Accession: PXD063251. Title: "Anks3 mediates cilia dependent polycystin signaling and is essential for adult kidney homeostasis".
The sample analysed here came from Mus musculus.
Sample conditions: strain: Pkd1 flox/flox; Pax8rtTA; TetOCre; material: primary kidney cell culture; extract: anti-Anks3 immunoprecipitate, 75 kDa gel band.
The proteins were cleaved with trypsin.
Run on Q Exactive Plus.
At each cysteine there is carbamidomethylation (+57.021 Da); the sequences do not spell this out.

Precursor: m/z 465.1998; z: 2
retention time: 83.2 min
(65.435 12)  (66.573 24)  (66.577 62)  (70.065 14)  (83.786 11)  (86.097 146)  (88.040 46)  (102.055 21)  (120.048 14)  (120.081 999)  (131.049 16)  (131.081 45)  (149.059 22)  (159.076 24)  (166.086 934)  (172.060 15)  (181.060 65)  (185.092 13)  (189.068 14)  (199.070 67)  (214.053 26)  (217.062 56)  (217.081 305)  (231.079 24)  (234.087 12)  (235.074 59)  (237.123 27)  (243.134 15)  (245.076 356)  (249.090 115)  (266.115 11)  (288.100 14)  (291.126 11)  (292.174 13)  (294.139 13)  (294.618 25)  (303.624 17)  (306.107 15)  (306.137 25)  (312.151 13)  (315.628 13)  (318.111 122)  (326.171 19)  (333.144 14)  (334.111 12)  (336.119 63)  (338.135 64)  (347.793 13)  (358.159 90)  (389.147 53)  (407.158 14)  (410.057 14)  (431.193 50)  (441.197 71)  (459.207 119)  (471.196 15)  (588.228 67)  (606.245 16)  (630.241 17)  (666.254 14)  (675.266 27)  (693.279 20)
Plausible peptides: {"DELTM(ox)SAF": 0.99}
Elemental formula: C39H60N8O16S; Precursor mass error: +0.3 ppm; Matched intensity: 82%; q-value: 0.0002; From protein: Scinderin (Scin, Q60604); Precursor neutral mass: 928.385 Da; Cleavage: one end was not made by the enzyme
Matched peaks: 86.097 is imm. L/I; 88.040 is a1; 102.055 is imm. E; 120.081 is imm. F; 131.081 is internal SA-CO; 159.076 is internal SA; 166.086 is y1; 217.062 is internal M(ox)S-H2O; 217.081 is a2; 231.079 is internal TM(ox)-H2O; 235.074 is internal M(ox)S; 237.123 is y2; 243.134 is internal EL; 245.076 is b2; 249.090 is internal TM(ox); 318.111 is internal TM(ox)S-H2O; 336.119 is internal TM(ox)S; 358.159 is b3; 407.158 is internal TM(ox)SA; 441.197 is b4-H2O; 459.207 is b4; 471.196 is y4; 588.228 is b5-H2O; 606.245 is b5; 675.266 is b6-H2O; 693.279 is b6